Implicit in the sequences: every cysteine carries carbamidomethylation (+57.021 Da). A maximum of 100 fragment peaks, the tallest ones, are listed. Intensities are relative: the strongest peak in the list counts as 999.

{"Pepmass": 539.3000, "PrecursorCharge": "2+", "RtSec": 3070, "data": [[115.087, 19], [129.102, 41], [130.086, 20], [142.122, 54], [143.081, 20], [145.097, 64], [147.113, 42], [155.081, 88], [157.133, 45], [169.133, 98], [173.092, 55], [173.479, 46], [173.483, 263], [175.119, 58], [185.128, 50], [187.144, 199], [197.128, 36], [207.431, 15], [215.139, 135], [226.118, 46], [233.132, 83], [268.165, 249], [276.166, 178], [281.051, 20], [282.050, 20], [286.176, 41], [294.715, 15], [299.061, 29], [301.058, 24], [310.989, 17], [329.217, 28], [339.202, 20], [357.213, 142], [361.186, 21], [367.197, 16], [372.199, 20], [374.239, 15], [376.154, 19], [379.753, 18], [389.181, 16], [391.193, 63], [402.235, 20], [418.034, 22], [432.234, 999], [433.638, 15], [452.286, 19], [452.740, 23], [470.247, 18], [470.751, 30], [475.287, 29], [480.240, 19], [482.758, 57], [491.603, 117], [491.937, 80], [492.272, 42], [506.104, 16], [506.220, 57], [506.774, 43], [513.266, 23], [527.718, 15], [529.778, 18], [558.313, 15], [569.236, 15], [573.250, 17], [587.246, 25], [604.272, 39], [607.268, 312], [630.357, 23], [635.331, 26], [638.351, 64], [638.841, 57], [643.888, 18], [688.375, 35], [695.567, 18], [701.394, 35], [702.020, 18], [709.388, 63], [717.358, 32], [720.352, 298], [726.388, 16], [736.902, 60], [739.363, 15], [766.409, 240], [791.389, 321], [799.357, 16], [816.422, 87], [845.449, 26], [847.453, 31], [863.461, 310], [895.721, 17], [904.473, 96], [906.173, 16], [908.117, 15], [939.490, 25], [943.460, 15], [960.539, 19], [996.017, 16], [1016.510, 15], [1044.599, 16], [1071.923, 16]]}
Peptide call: ITPGAYTNIK
Estimated probability: 99%
Elemental formula: C49H80N12O15; Theoretical neutral mass: 1076.5866 Da; Error: -1.1 ppm; Backbone bonds with an ion: 8 of 9; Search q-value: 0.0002; Protein's organism: Chlamydomonas reinhardtii; Observed mass: 1076.585 Da
Marked peaks:
432.234	y8²⁺
863.461	y8
766.409	y7
187.144	a2
357.213	y3-NH3
215.139	b2
638.351	y5
709.388	y6
482.758	y9²⁺
226.118	int(PGA)
147.113	y1
129.102	y1-H2O
604.272	int(PGAYTN)
197.128	b2-H2O
475.287	y4
845.449	y8-H2O
130.086	y1-NH3
389.181	int(PGAY)
374.239	y3

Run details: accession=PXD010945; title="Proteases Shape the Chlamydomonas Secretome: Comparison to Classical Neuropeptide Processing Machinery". Origin (species): Chlamydomonas reinhardtii. Conditions of this sample: material: soluble secretome of mating gametes; extract: SDS-PAGE gel slice, tryptic digest. The digesting enzyme was trypsin. Fragmentation: HCD; instrument: Orbitrap Fusion.